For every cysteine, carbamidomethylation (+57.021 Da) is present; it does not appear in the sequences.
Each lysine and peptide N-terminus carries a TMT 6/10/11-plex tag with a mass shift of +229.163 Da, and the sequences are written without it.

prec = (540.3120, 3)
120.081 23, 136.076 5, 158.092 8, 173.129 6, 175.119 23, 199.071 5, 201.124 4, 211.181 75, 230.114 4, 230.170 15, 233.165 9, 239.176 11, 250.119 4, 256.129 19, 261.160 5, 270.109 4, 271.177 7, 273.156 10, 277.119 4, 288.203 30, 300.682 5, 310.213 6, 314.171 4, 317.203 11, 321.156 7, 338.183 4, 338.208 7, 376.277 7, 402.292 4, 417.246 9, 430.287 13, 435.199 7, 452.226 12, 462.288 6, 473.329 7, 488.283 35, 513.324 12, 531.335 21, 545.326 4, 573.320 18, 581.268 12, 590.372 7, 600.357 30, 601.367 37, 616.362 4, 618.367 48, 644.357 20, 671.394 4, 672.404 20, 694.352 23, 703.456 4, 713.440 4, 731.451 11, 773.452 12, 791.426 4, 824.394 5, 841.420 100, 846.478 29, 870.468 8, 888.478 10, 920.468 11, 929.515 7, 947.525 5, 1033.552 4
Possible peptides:
1. SLTSLDTALAELR (very high, 99%)
Modified residues: only the fixed ones | Molecular formula: C67[13C]4H124N17[15N]O24 | Explained intensity: 49% | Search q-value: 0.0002 | Source protein: SH3 domain-binding protein 1 (Sh3bp1, D3ZFJ3) | Measured neutral mass: 1617.914 Da | Order taken from the database: none
Matched peaks:
y1-NH3 158.092
int(SL-CO) 173.129
y1 175.119
int(SL) 201.124
cleaved tag 230.170
y2-NH3 271.177
y2 288.203
int(LAE) 314.171
b1 317.203
a2 402.292
y3 417.246
b2 430.287
y4 488.283
b3-H2O 513.324
b3 531.335
a4 590.372
b4-H2O 600.357
y5 601.367
b4 618.367
y6 672.404
a5 703.456
b5-H2O 713.440
b5 731.451
y7 773.452
b6 846.478
y8-H2O 870.468
y8 888.478
b7-H2O 929.515
b7 947.525

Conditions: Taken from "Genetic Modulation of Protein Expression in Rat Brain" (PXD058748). Biological source: Rattus norvegicus. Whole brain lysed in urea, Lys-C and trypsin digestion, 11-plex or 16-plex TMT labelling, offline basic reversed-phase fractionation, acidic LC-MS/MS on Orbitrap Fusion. Digestion protease: trypsin. MS2 spectra: HCD, acquired on Orbitrap Fusion.